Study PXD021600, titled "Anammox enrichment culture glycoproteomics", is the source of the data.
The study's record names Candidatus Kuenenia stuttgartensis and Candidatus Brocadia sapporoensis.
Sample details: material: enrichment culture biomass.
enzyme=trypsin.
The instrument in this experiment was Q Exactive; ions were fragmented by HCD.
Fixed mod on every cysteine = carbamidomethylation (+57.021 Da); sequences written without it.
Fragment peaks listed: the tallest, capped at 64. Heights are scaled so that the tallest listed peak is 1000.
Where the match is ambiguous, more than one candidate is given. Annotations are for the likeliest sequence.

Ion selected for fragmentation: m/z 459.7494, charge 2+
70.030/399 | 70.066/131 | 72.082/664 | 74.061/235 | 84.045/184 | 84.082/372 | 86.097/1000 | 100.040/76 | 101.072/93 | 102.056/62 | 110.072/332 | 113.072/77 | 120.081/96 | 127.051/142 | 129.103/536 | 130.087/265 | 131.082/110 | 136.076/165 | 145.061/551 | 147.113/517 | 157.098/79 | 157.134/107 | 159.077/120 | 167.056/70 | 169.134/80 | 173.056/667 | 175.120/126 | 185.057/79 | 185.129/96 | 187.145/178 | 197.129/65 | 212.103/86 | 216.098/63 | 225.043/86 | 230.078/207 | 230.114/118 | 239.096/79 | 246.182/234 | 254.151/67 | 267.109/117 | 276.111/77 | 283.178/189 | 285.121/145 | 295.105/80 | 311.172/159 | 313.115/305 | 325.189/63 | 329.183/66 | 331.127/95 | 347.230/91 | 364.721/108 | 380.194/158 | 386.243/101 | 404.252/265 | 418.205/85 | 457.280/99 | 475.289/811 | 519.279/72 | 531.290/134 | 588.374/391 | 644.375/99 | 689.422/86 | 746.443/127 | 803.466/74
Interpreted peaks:
  72.082 immonium V
  74.061 immonium T
  84.082 immonium K-NH3
  86.097 immonium L/I
  129.103 y1-H2O
  130.087 y1-NH3
  131.082 int GT-CO
  145.061 a2
  147.113 y1
  157.134 int IA-CO
  159.077 int GT
  173.056 b2
  185.129 int IA
  212.103 int AGT-H2O
  216.098 int GGT
  230.078 b3
  230.114 int AGT
  246.182 y2
  313.115 b4-H2O
  329.183 int GGTI
  331.127 b4
  347.230 y3
  364.721 y8-H2O++
  386.243 y4-H2O
  404.252 y4
  457.280 y5-H2O
  475.289 y5
  588.374 y6
  689.422 y7
  746.443 y8
  803.466 y9
First choice: N[+0.9840]GGTIAGTVK
Certainty: almost certain
Calculated monoisotopic mass: 917.4818 Da
Error: +2.6 ppm
Bond coverage: 9 of 9
Measured neutral mass: 917.484 Da
Order not shown by the fragments: none